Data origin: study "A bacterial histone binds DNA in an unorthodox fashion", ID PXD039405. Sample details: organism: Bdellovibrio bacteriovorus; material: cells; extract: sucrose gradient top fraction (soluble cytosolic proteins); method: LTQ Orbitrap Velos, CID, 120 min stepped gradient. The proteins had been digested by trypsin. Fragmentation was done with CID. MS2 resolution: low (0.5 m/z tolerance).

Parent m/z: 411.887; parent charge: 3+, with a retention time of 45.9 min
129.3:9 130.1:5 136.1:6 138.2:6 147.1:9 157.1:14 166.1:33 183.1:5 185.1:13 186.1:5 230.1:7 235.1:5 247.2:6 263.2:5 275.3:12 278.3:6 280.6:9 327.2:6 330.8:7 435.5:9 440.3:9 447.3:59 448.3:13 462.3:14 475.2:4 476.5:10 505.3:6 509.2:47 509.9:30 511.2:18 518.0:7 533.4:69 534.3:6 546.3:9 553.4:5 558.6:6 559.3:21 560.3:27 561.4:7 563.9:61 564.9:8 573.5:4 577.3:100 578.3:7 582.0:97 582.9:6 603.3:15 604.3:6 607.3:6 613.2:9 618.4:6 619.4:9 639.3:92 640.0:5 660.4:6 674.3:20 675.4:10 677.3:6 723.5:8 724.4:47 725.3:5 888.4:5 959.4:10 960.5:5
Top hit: APNDIYIGDKK
Confidence in the match: 99%
Modified residues: none; Bond coverage: 8 of 10; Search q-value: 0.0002; Residues the ladder does not order: D4-I5, G8-D9
Matched peaks:
y10++ 582.0
y9++ 533.4
y4 447.3
y5 560.3
b6 674.3
b5 511.2
y4 M+1 448.3
y2 275.3
y8++ 476.5
b6 M+1 675.4
b9 959.4
y5++ 280.6
y1 147.1
y5 M+1 561.4
b5-H2O++ 247.2
imm. Y 136.1
y2++ 138.2
b9 M+1 960.5